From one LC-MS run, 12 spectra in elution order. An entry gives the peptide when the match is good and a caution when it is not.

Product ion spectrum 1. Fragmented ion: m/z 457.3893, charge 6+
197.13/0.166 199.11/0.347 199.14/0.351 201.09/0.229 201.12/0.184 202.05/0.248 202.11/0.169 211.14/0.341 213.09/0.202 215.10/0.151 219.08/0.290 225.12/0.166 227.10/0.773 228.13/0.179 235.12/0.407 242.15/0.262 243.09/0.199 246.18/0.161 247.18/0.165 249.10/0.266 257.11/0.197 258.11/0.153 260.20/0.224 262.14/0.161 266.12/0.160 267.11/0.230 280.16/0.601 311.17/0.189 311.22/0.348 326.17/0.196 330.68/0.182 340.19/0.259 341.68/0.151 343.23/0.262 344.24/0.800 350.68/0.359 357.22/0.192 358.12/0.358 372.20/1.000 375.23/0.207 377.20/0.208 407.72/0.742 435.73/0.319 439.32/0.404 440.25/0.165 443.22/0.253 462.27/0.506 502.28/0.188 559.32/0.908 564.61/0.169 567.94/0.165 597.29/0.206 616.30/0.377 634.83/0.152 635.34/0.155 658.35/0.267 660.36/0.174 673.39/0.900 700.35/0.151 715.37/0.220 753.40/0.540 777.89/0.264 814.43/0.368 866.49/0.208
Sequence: GVAM[+15.9949]NPVEHPHGGGN[+0.9840]HQHIGHPSTVR
Confidence: low
Other possibilities: GVAM[+15.9949]N[+0.9840]PVEHPHGGGNHQHIGHPSTVR (very low); GVAM[+15.9949]NPVEHPHGGGNHQ[+0.9840]HIGHPSTVR (very low)
Localization is not certain.
Protein's organism: Caenorhabditis elegans
Fragment matches under the best match: {"559.32": "y5+", "280.16": "y5++", "753.40": "y7+", "462.27": "y4+", "777.89": "y15++", "866.49": "y8+", "375.23": "y3+", "326.17": "internal PVE", "311.17": "b4-CH4SO+", "502.28": "y9++", "228.13": "b3+", "564.61": "y16+++", "635.34": "y11++ 13C", "634.83": "y11++"}

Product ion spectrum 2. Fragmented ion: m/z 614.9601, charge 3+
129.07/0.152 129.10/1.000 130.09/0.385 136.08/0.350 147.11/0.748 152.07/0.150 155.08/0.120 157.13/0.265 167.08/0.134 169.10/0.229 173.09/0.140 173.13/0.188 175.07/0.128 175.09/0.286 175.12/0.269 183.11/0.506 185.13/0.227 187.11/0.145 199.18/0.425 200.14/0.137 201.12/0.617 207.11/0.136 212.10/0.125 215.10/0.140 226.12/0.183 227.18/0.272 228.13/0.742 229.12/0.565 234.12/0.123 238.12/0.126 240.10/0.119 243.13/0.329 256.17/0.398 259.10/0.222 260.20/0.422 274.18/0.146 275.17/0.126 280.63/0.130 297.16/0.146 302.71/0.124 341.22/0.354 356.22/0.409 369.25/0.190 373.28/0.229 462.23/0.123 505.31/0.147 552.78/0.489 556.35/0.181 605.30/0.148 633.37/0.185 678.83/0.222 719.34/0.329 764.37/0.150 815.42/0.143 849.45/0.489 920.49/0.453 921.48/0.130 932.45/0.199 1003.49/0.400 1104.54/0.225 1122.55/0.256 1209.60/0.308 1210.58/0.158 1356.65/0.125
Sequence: LDSGNFSW[+15.9949]ASEQTTRK
Confidence: fairly high
Modified residues: oxidation on W8; Formula: C78H119N23O29; Calculated mass: 1841.8544 Da; Share of listed intensity explained: 39%; Protein's organism: Caenorhabditis elegans
Fragment matches: {"129.10": "y1-H2O+", "147.11": "y1+", "201.12": "a2+", "229.12": "b2+", "552.78": "y9-H2O++", "849.45": "y7+", "920.49": "y8+", "130.09": "y1-NH3+", "1209.60": "y10+", "1122.55": "y9+", "1104.54": "y9-H2O+", "678.83": "y11++", "259.10": "internal SGN", "633.37": "y5+", "764.37": "y13++", "605.30": "y10++", "505.31": "y4+", "1356.65": "y11+"}

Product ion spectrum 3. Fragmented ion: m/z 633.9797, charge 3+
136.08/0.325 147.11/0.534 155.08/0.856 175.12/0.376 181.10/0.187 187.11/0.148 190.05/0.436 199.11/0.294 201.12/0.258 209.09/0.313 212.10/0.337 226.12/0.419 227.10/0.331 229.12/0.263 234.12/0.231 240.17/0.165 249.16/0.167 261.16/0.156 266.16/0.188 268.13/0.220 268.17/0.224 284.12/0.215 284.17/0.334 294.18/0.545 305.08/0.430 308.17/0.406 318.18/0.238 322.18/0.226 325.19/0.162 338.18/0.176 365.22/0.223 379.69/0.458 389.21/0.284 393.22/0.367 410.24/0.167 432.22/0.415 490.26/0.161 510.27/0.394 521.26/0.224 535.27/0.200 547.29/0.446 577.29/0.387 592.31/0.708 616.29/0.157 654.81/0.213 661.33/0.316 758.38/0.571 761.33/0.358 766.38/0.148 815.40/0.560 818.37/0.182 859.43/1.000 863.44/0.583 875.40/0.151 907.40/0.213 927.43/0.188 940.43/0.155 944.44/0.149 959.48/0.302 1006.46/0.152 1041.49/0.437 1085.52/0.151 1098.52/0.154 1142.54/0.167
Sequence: GPLGPP[+15.9949]GPP[+15.9949]GPEGPNGTAGNK
Confidence: medium
Fragment matches: {"859.43": "b10+", "155.08": "b2+", "592.31": "b7+", "758.38": "y8+", "815.40": "y9+", "147.11": "y1+", "379.69": "y8++", "547.29": "y6+", "1041.49": "y11+", "212.10": "internal PN", "227.10": "internal PE", "661.33": "y7+", "209.09": "internal PE-H2O", "199.11": "internal PE-CO", "389.21": "y4+", "318.18": "y3+", "268.17": "b3+", "521.26": "y11++", "365.22": "internal PLGP", "268.13": "internal GPP[+15.9949]", "284.12": "internal GPE", "654.81": "y14++", "1142.54": "b13+", "240.17": "a3+", "325.19": "b4+", "490.26": "y5+", "261.16": "y2+", "1098.52": "y12+", "1085.52": "b12+", "944.44": "y10+"}

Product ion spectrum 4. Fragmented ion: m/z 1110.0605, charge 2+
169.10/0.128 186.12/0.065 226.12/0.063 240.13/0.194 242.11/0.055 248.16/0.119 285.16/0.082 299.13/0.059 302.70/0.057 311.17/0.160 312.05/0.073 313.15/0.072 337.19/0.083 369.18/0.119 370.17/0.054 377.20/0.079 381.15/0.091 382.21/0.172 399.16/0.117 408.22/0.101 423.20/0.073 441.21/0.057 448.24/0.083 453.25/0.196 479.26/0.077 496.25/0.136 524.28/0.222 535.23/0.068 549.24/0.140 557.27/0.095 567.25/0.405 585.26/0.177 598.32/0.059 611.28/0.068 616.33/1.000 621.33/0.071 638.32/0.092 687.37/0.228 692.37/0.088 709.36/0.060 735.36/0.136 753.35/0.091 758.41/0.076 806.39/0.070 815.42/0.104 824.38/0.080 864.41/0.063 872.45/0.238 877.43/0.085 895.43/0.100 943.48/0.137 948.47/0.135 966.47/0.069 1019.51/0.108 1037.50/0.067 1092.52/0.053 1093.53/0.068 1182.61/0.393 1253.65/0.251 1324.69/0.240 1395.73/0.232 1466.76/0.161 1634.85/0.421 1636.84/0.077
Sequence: SGAGSGPAPAAAAAAPAAGGAAPAAETK
Confidence: high
Modified residues: none; Formula: C93H151N29O34; Calculated mass: 2218.0978 Da; Share of listed intensity explained: 77%; Protein's organism: Caenorhabditis elegans
Fragment matches: {"616.33": "y6+", "1634.85": "y20+", "567.25": "b8-H2O+", "1182.61": "y14+", "1253.65": "y15+", "1324.69": "y16+", "872.45": "y10+", "1395.73": "y17+", "687.37": "y7+", "453.25": "internal PAAAAA", "240.13": "internal APA", "585.26": "b8+", "382.21": "internal PAAAA", "1466.76": "y18+", "311.17": "internal APAA", "943.48": "y11+", "169.10": "internal PA", "248.16": "y2+", "369.18": "internal PAAE", "399.16": "b6-H2O+", "815.42": "y9+", "408.22": "internal PAPAA", "895.43": "b12+", "557.27": "a8+", "753.35": "b10+", "877.43": "b12-H2O+", "448.24": "y4+", "337.19": "internal PAPA", "285.16": "internal AAAA", "824.38": "b11+", "377.20": "y3+", "479.26": "internal PAPAAA", "758.41": "y8+", "313.15": "internal SGPA", "806.39": "b11-H2O+", "966.47": "b13+", "1037.50": "b14+", "226.12": "internal GPA", "598.32": "y6-H2O+", "299.13": "internal GSGP", "242.11": "internal SGP"}

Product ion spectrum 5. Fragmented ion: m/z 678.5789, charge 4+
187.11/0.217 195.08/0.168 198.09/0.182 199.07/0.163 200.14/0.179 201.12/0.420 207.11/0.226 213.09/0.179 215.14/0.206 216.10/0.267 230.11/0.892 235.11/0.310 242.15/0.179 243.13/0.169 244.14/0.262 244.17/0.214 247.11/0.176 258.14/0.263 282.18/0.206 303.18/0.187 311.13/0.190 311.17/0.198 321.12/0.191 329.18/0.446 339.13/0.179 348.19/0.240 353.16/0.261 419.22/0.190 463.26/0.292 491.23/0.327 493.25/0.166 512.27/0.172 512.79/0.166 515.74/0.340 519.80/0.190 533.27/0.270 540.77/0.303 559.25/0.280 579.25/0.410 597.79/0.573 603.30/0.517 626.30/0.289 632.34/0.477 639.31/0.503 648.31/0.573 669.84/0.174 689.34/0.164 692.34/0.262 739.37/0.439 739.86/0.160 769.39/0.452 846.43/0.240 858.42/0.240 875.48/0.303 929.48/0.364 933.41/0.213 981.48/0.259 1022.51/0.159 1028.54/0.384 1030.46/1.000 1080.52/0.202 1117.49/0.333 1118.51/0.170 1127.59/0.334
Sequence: TNHIGHTGYVNTVTVSPD[-18.0106]GSLC[+57.0215]ASGGK
Confidence: low
Other possibilities: TNHIGHTGYVNTVTVSPDGS[-18.0106]LC[+57.0215]ASGGK (very low)
Localization is not certain.
Protein's organism: Caenorhabditis elegans
Fragment matches under the best match: {"1030.46": "y11+", "648.31": "b12++", "597.79": "b11++", "639.31": "b12-H2O++", "739.37": "b14-H2O++", "201.12": "internal TV", "579.25": "y6+", "515.74": "y11++", "1117.49": "y12+", "491.23": "b9++", "540.77": "b10++", "559.25": "y12++", "216.10": "b2+", "258.14": "internal GSL", "692.34": "y7+", "353.16": "b3+", "348.19": "y4+", "187.11": "y2-NH3+", "933.41": "y10+", "1080.52": "b10+", "419.22": "y5+", "198.09": "b2-H2O+", "195.08": "internal PD[-18.0106]", "689.34": "b13-NH3++", "199.07": "b2-NH3+", "739.86": "b14-NH3++"}

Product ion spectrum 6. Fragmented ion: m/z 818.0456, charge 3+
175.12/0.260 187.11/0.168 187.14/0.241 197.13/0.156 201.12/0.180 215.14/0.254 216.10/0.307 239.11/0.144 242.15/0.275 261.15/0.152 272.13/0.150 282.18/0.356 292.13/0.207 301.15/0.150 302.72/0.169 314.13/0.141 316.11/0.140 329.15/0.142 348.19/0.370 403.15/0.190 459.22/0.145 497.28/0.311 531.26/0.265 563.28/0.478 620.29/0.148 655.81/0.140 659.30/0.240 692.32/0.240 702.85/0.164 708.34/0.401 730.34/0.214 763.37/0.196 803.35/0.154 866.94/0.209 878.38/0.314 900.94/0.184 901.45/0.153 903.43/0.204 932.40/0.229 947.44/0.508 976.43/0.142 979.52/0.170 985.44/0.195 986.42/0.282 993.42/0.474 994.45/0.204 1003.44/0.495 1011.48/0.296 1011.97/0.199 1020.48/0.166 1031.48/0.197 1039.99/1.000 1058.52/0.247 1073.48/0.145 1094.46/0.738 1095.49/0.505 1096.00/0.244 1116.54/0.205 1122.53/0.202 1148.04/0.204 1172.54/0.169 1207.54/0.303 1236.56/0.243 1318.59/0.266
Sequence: ITGGGNTSDEAIQLTDDAESQNSK with an M+1 precursor
Confidence: fairly high
Modified residues: none; Formula: C97H159N29O45; Calculated mass: 2450.1045 Da; Share of listed intensity explained: 41%
Fragment matches: {"1094.46": "y10+", "1003.44": "b11+", "563.28": "y5+", "993.42": "y9+", "348.19": "y3+", "878.38": "y8+", "216.10": "internal TGG", "1207.54": "y11+", "986.42": "b11-NH3+", "1318.59": "y12-NH3+", "215.14": "b2+", "187.14": "a2+", "692.32": "y6+", "659.30": "y12-H2O++", "932.40": "b10+", "1116.54": "b12+", "763.37": "y7+", "985.44": "b11-H2O+", "403.15": "internal SDEA", "197.13": "b2-H2O+", "803.35": "b9+", "459.22": "y4-NH3+", "976.43": "y18++", "316.11": "internal DEA"}

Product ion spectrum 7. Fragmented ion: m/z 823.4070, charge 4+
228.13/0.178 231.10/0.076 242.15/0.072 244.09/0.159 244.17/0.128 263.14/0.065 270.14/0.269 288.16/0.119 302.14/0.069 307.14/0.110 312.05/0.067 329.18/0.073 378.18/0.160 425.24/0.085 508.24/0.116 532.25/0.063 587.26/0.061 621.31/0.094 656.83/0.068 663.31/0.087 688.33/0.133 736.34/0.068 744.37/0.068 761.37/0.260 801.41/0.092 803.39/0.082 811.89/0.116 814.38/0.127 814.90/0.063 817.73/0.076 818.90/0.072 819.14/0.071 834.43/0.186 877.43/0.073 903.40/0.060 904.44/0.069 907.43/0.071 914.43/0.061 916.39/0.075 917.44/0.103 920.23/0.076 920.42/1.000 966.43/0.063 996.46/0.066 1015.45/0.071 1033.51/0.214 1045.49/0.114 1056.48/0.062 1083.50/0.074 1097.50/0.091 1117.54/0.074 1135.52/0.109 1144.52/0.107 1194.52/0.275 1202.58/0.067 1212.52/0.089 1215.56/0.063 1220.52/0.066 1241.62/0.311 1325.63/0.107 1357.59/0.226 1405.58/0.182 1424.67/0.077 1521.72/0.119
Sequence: QVIIM[+15.9949]NHPGQISNGYTPVLDC[+57.0215]HTAHIAC[+57.0215]K
Confidence: medium
Other possibilities: QVIIMNHP[+15.9949]GQISNGYTPVLDC[+57.0215]HTAHIAC[+57.0215]K (very low)
Localization is not certain.
Protein's organism: Caenorhabditis elegans
Fragment matches under the best match: {"1194.52": "y10-H2O+", "761.37": "y13++", "834.43": "b7-H2O+", "228.13": "b2+", "378.18": "y3+", "1521.72": "y13+", "811.89": "y14++", "307.14": "y2+", "1097.50": "y9+", "1212.52": "y10+", "663.31": "y11++", "425.24": "internal PVLD", "1424.67": "y12+", "1117.54": "b10-NH3+", "329.18": "internal QIS", "242.15": "internal QI", "818.90": "precursor-H2O++++", "819.14": "precursor-NH3++++", "744.37": "b14-H2O++"}

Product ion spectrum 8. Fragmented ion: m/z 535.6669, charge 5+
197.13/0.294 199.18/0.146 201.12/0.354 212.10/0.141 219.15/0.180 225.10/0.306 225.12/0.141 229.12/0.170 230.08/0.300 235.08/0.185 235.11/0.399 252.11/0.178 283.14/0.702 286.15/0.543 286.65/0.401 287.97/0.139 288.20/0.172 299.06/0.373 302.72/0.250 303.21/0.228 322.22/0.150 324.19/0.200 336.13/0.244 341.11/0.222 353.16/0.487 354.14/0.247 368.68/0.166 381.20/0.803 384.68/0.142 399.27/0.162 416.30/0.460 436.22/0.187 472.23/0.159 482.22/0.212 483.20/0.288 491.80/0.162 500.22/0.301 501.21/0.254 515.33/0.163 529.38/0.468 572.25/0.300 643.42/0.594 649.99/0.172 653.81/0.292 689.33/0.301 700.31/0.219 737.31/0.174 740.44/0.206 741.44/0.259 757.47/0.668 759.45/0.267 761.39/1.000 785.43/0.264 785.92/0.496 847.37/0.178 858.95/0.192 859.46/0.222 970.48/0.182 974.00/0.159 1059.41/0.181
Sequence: TNHFVEGGDFGN[+0.9840]REDQINNLLRK
Confidence: low
Other possibilities: TNHFVEGGDFGNREDQ[+0.9840]INNLLRK (very low); TNHFVEGGDFGNR[+0.9840]EDQINNLLRK (very low)
Localization is not certain.
Fragment matches under the best match: {"757.47": "y6+", "643.42": "y5+", "785.92": "y13++", "353.16": "b3+", "529.38": "y4+", "416.30": "y3+", "500.22": "b4+", "230.08": "internal GGD", "572.25": "b11-H2O++", "483.20": "b4-NH3+", "336.13": "b3-NH3+", "303.21": "y2+", "859.46": "y14++", "482.22": "b4-H2O+", "740.44": "y6-NH3+", "399.27": "y3-NH3+", "974.00": "y17++", "322.22": "y5++"}

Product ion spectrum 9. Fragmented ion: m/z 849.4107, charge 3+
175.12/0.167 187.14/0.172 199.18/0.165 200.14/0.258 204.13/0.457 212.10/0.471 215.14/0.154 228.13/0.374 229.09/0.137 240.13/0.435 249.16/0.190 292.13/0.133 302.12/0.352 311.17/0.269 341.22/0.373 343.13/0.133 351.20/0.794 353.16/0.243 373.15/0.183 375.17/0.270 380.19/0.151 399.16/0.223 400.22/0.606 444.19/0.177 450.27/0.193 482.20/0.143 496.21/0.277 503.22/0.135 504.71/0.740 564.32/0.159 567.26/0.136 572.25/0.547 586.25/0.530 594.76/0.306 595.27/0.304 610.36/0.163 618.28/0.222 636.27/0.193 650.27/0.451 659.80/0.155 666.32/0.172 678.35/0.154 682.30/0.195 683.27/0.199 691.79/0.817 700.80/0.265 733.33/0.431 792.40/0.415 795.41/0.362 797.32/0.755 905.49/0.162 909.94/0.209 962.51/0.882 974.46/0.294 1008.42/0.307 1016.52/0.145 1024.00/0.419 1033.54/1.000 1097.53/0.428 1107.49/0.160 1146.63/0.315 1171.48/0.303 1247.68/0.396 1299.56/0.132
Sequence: PGM[+15.9949]AATHDPNYQTLAGLNNNVFGK
Confidence: fairly high
Modified residues: oxidation on M3; Formula: C110H168N32O36S; Calculated mass: 2545.2020 Da; Share of listed intensity explained: 66%
Fragment matches: {"1033.54": "y10+", "962.51": "y9+", "691.79": "b13-H2O++", "351.20": "y3+", "797.32": "b8+", "504.71": "b10++", "586.25": "b11++", "212.10": "internal PN", "204.13": "y2+", "650.27": "b12++", "733.33": "b8-CH4SO+", "792.40": "y7+", "1247.68": "y12+", "228.13": "internal LN", "302.12": "b3+", "1146.63": "y11+", "1008.42": "b10+", "1171.48": "b11+", "375.17": "internal PNY", "700.80": "b13++", "200.14": "internal LN-CO", "399.16": "b8++", "682.30": "b7+", "450.27": "y4+", "373.15": "b4+", "444.19": "b5+", "187.14": "internal TL-CO", "905.49": "y8+", "1107.49": "b11-CH4SO+", "564.32": "y5+", "215.14": "internal TL", "678.35": "y6+", "380.19": "b5-CH4SO+", "1016.52": "y10-NH3+", "229.09": "internal NN", "503.22": "internal PNYQ", "343.13": "internal NNN", "292.13": "internal YQ", "1299.56": "b12+"}

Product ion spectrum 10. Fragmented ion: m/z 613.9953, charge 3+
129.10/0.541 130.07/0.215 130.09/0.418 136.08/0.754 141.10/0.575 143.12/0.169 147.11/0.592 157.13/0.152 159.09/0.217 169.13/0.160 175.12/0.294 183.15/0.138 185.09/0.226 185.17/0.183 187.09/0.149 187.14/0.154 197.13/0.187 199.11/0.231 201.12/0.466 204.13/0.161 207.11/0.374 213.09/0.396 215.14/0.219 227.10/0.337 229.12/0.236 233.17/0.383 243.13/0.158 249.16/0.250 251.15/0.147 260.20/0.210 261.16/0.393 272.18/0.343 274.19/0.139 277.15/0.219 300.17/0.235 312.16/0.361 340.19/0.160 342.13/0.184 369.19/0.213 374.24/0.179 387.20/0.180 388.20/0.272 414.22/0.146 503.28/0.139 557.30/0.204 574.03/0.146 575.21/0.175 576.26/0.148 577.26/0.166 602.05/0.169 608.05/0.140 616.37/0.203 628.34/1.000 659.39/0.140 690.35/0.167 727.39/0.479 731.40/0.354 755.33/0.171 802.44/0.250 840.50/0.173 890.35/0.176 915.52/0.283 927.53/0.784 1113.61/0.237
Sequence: KGMAPELPEDLYHLVK
Confidence: medium
Fragment matches: {"136.08": "Y immonium", "147.11": "y1+", "129.10": "y1-H2O+", "130.09": "y1-NH3+", "388.20": "b4+", "1113.61": "y9+", "557.30": "y9++", "243.13": "b5++", "659.39": "y5+"}

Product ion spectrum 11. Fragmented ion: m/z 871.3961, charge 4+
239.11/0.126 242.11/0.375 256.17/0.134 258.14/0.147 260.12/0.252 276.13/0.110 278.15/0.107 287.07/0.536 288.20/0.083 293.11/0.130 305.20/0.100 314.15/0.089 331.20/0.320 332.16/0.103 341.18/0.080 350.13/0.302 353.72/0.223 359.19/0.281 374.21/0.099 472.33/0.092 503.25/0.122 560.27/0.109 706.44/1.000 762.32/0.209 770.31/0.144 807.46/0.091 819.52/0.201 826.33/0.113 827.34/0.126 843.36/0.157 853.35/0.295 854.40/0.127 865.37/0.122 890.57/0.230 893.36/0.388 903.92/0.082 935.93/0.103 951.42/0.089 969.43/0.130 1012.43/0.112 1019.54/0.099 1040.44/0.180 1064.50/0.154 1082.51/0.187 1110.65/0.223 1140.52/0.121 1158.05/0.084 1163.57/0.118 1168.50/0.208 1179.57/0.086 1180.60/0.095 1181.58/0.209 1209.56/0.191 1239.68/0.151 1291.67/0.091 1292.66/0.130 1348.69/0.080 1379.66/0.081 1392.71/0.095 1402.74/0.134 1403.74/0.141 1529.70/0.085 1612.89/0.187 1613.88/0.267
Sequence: no confident match

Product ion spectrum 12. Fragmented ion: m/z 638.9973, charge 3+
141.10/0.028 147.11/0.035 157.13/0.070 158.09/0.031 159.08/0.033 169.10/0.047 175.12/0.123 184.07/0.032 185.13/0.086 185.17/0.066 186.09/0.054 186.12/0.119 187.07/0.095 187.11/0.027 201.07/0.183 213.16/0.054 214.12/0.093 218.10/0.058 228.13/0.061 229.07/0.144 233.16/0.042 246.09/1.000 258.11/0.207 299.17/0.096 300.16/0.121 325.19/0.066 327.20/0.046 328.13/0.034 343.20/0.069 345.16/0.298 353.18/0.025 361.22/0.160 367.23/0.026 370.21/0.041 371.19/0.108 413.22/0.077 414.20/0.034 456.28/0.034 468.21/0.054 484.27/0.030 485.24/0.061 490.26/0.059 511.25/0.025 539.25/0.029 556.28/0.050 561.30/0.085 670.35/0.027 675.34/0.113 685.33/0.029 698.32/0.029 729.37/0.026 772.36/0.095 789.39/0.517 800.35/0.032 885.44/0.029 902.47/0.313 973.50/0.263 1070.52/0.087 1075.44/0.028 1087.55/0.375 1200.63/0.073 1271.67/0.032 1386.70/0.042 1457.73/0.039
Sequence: MNVLADALNAINNAEK[+58.0055]R
Confidence: medium
Fragment matches: {"246.09": "b2+", "789.39": "y6+", "1087.55": "y9+", "902.47": "y7+", "345.16": "b3+", "973.50": "y8+", "258.11": "internal ADA", "361.22": "y2+", "229.07": "b2-NH3+", "175.12": "y1+", "186.12": "internal NV-CO", "675.34": "y5+", "371.19": "internal LADA", "299.17": "internal ALN", "772.36": "y6-NH3+", "187.07": "internal AD", "214.12": "internal NV", "1070.52": "y9-NH3+", "185.13": "internal LA", "561.30": "y4+", "1200.63": "y10+", "157.13": "internal LA-CO", "185.17": "internal VL-CO", "228.13": "internal LN", "490.26": "y3+", "218.10": "a2+", "213.16": "internal VL", "186.09": "internal NA", "327.20": "internal NVL", "1386.70": "y12+", "370.21": "internal ALNA", "1457.73": "y13+", "328.13": "b3-NH3+", "414.20": "internal DALN", "159.08": "internal AD-CO", "1271.67": "y11+", "158.09": "y1-NH3+", "885.44": "y7-NH3+", "698.32": "b7-NH3+", "729.37": "y13++"}

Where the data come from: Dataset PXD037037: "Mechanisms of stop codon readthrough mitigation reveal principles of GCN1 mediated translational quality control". Species in the dataset: Caenorhabditis elegans and Homo sapiens. Proteins were subjected to digestion with trypsin. Note that the data were acquired on Q Exactive HF with HCD fragmentation.